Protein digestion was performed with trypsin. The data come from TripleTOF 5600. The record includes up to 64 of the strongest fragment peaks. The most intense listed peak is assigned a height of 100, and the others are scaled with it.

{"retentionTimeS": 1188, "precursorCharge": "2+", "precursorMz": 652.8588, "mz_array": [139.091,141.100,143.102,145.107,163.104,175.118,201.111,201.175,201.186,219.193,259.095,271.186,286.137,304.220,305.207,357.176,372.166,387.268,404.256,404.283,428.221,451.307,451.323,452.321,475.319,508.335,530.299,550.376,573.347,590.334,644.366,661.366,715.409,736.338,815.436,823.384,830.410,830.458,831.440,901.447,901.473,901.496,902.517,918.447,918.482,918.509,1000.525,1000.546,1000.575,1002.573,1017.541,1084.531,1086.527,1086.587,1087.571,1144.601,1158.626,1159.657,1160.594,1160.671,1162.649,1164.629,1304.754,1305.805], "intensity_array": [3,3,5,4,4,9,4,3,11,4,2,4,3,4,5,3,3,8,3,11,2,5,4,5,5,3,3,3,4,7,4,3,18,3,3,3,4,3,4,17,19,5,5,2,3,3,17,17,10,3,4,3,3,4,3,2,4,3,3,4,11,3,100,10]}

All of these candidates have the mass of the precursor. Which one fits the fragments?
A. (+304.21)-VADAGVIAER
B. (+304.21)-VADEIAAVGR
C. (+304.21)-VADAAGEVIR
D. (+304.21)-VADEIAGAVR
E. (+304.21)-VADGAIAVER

The answer is C, (+304.21)-VADAAGEVIR.

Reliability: 99%
Interpreted peaks:
ion	m/z
y1	175.118
internal-GEV	286.137
internal-AGEV	357.176
y3	387.268
b1	404.283
b2	475.319
y5	573.347
b3	590.334
y6	644.366
y7	715.409
y9	901.473
b7	918.482
b8	1017.541